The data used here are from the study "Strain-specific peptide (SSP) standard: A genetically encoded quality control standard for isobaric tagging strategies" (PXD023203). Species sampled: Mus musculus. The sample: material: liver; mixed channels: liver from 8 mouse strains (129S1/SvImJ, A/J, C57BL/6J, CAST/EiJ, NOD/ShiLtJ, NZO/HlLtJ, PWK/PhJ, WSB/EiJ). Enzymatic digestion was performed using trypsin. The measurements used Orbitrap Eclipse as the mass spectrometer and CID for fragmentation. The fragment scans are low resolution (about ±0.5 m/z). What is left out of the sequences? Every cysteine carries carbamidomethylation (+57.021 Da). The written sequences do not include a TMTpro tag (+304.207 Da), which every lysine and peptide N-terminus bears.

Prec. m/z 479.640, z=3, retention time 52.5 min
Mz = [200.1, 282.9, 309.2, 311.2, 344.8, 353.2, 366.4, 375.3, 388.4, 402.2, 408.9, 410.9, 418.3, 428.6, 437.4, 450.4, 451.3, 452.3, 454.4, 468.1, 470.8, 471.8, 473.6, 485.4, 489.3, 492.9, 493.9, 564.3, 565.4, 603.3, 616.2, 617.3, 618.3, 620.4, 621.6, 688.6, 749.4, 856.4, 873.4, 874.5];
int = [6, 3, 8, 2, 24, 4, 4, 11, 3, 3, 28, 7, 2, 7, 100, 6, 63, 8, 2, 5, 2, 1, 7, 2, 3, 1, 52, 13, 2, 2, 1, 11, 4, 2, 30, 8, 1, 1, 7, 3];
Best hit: IAQAQGLK
Confidence: 99%
Not ruled out: none
Mods: only the fixed ones
Elemental formula: C52[13C]14H115N13[15N]4O17
Monoisotopic mass: 1435.9008 Da
Matched intensity: 86%
Bonds covered: 7 of 7
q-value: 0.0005
Protein: Adenosine 5'-monophosphoramidase HINT2 (Hint2, Q9D0S9)
Species: Mus musculus
Annotated peaks: 451.3 y1+ +K | 564.3 y2+ +L | 282.9 y2++ | 621.6 y3+ +G | 375.3 y4++ +Q | 410.9 y5++ +A | 418.3 b1+ +I | 489.3 b2+ +A | 617.3 b3+ +Q | 309.2 b3++ | 688.6 b4+ +A | 344.8 b4++ | 408.9 b5++ +Q | 873.4 b6+ +G | 437.4 b6++ | 493.9 b7++ +L | 452.3 y1+ 13C | 565.4 y2+ 13C | 618.3 b3+ 13C | 874.5 b6+ 13C